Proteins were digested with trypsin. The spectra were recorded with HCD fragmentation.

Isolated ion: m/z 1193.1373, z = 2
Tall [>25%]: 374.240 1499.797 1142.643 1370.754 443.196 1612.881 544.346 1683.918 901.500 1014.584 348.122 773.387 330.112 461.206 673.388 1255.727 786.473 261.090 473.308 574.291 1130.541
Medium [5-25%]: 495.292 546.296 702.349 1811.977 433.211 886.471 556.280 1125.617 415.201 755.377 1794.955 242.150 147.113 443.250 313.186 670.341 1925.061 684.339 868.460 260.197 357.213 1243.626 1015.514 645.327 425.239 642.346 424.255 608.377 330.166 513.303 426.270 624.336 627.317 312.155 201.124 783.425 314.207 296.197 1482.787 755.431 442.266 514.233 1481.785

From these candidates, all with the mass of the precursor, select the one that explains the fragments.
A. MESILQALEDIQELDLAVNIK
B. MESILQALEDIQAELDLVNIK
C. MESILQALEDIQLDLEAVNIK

Option C. In terms of matched b and y ions, the counts are 24 for A, 23 for B and 27 for C.

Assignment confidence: 99%
Ions assigned: y1 147.113; internal-SI 201.124; internal-LQ 242.150; y2 260.197; b2 261.090; internal-SIL-H2O 296.197; internal-ESI-H2O 312.155; internal-LQA 313.186; internal-SIL 314.207; b3-H2O 330.112; internal-ESI 330.166; b3 348.122; y3-NH3 357.213; y3 374.240; internal-ILQA 426.270; a4 433.211; internal-SILQ 442.266; b4-H2O 443.196; internal-ESIL 443.250; b4 461.206; y4 473.308; y5 544.346; a5 546.296; b5-H2O 556.280; b5 574.291; y6 673.388; b6-H2O 684.339; b6 702.349; b7-H2O 755.377; b7 773.387; y7 786.473; b8-H2O 868.460; b8 886.471; y8 901.500; y9 1014.584; b9 1015.514; y10-NH3 1125.617; b10 1130.541; y10 1142.643; b11 1243.626; y11 1255.727; y12 1370.754; y13-H2O 1481.785; y13-H2O isotope 1482.787; y13 1499.797; y14 1612.881; y15 1683.918; y16-NH3 1794.955; y16 1811.977; y17 1925.061